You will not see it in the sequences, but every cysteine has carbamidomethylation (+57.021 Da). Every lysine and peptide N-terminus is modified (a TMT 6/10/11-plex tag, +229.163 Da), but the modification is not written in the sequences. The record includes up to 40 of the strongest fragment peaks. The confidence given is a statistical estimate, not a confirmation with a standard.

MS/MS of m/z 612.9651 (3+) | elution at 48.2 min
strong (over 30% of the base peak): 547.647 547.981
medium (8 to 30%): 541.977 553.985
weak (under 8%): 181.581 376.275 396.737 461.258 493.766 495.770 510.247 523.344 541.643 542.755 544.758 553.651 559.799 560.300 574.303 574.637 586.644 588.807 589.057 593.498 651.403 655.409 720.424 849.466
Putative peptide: RSLS[+79.9663]HES[+79.9663]QFK
Certainty: low
Next best: RS[+79.9663]LSHES[+79.9663]QFK, low
Protein match: Basal complex transmembrane protein 2 (PF3D7_0704100, C0H4K4) | Organism: Plasmodium falciparum | Observed mass: 1835.873 Da
Peaks accounted for (best match): 376.275 [y(1)], 523.344 [y(2)], 651.403 [y(3)], 542.755 [y(6)++], 510.247 [b(6)++], 720.424 [y(4)-H3PO4], 849.466 [y(5)-H3PO4], 493.766 [y(6)-H3PO4++], 655.409 [b(4)-H3PO4], 396.737 [b(5)-H3PO4++], 461.258 [b(6)-H3PO4++], 544.758 [b(7)-H3PO4++]

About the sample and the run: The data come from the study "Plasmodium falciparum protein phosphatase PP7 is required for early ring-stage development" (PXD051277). The sample analysed here came from Plasmodium falciparum 3D7. The sample: strain: 3D7 DiCre PP7-HA:loxP; material: schizonts (saponin-lysed parasite pellet); medium: RPMI 1640 with Albumax II in human erythrocytes; extract: SMOAC phosphopeptide enrichment, basic reversed-phase fractionation; tmt channels: vehicle (DMSO) vs rapamycin-induced PP7 disruption, 5 each; fraction: fraction 4. Cleavage enzyme: trypsin. Acquired on Orbitrap Eclipse with CID.